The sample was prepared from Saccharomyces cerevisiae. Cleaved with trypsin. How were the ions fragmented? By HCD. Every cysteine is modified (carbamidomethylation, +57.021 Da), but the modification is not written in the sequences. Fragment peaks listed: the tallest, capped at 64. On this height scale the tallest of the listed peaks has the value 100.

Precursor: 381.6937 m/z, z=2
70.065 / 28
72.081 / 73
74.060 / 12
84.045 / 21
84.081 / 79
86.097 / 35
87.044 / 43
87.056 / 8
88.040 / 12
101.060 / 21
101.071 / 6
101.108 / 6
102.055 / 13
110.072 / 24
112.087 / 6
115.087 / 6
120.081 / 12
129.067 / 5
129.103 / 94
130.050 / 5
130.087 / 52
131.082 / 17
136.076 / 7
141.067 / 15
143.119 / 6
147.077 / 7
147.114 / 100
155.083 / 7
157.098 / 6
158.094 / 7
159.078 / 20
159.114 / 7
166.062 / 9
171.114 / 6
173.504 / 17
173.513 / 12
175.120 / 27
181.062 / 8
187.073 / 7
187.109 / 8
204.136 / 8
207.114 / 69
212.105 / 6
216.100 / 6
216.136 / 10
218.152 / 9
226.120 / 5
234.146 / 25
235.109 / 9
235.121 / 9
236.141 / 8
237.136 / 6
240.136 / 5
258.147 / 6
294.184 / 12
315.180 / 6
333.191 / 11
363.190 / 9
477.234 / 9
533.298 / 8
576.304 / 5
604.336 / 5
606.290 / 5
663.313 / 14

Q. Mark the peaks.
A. 175.120 -> y1+; 333.191 -> y3+; 606.290 -> y6+; 663.313 -> y7+; 157.098 -> b2+; 158.094 -> y1-NH3+; 315.180 -> y3-H2O+; 216.100 -> y4-NH3++; 226.120 -> b3-H2O+; 129.103 -> a2+; 216.136 -> a3+; 72.081 -> imm(V); 74.060 -> imm(T); 88.040 -> imm(D); 112.087 -> imm(R-NH3)

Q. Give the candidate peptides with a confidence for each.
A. VGSADTGR, probability 98%

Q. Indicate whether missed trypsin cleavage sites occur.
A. The peptide contains none.